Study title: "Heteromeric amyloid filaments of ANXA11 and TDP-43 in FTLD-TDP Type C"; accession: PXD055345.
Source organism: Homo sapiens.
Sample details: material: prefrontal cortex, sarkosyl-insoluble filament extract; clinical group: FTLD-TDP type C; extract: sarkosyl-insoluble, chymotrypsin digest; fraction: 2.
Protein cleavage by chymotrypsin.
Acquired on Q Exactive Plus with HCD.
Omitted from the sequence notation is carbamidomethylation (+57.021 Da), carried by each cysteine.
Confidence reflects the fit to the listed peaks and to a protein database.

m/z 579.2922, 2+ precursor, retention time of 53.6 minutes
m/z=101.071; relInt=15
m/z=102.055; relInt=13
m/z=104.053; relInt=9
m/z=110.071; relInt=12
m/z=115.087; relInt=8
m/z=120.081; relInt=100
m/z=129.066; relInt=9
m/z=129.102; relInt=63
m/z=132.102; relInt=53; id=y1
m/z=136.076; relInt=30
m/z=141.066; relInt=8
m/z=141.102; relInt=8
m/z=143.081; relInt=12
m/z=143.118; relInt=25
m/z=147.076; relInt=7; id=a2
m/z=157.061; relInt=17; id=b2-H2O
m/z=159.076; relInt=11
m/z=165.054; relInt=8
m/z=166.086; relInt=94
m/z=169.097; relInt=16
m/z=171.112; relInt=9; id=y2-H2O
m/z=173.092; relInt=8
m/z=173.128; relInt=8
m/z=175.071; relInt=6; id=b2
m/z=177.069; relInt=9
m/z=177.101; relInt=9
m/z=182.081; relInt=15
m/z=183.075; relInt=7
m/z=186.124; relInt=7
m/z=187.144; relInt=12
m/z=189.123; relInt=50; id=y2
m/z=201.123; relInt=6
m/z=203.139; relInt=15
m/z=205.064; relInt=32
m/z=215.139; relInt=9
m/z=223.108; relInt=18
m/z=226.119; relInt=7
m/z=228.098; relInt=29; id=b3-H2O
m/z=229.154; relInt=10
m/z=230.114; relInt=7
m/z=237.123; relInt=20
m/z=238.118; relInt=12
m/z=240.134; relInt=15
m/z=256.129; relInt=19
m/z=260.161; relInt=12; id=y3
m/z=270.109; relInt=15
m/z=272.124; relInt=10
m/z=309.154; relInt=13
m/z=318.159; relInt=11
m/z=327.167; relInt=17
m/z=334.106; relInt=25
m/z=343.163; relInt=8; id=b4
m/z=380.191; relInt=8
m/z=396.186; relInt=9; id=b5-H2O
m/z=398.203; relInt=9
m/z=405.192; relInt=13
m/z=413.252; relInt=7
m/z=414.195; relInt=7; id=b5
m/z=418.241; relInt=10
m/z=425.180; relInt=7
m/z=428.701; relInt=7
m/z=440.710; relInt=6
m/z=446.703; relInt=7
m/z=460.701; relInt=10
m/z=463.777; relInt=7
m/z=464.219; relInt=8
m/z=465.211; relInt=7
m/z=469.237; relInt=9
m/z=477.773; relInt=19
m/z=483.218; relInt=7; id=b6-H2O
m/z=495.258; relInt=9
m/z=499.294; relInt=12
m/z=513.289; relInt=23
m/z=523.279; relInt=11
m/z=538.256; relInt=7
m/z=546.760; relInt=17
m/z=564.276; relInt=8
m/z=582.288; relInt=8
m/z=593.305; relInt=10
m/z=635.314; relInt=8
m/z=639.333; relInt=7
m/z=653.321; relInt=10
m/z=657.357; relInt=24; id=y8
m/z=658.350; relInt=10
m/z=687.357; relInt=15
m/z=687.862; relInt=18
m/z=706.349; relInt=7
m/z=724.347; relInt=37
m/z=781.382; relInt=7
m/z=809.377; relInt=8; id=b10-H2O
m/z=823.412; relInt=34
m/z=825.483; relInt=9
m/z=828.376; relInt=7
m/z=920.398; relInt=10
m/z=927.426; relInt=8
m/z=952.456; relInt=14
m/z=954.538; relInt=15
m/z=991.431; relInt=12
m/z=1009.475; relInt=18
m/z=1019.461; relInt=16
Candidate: SSAPASPAASAAGL [99%]
PTMs: none
Molecular formula: C48H80N14O19
Theoretical neutral mass: 1156.5724 Da
Error: -2.2 ppm
Share of listed intensity explained: 16%
Backbone bonds with an ion: 7 of 13
Termini: one end was not made by the enzyme